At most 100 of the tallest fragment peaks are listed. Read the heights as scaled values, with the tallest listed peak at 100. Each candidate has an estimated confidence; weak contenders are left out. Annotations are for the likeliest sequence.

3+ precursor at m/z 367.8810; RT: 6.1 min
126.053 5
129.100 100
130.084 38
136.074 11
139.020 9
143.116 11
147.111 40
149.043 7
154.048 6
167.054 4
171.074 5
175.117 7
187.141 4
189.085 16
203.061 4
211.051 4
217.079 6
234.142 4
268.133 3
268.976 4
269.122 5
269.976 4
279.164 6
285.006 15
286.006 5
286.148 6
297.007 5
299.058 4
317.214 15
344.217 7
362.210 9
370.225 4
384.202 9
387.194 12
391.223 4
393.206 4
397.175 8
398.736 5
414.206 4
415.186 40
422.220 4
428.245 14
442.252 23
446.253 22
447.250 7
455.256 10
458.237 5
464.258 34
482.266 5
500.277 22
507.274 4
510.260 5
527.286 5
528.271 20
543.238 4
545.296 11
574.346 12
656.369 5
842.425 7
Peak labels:
- y1 +K, 147.11
- y3 +GI, 317.21
- y4 +E, 446.25
- y5 +K, 574.35
- y6++ +I, 344.22
- b2 +ER, 286.15
- b3 +E, 415.19
- b4 +I, 528.27
- b5 +K, 656.37
- b6++ +E, 393.21
- b7 +G, 842.43
- y1-H2O, 129.10
- y1-NH3, 130.08
- y4-H2O, 428.25
- y5-NH3++, 279.16
- b2-H2O, 268.13
- b2-NH3, 269.12
- b3-H2O, 397.18
- b4-H2O, 510.26
- b6-H2O++, 384.20
- a3, 387.19
- a4, 500.28
Ranked matches:
- EREIKEGIK 99%
Mods: none
Calculated monoisotopic mass: 1100.6190 Da
Intensity explained: 59%
Precursor neutral mass: 1100.621 Da

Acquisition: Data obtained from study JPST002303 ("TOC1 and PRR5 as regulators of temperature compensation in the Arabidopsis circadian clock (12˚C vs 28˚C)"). Source organism: Arabidopsis thaliana. The study asks how the Arabidopsis circadian clock keeps a period near 24 h across ambient temperatures, focusing on the clock proteins TOC1 and PRR5 and their temperature-dependent degradation by the E3 ligase LKP2. These proteomics runs compare plants at 12 °C and 28 °C. The digesting enzyme was trypsin. Acquisition: HCD on Orbitrap Exploris 480.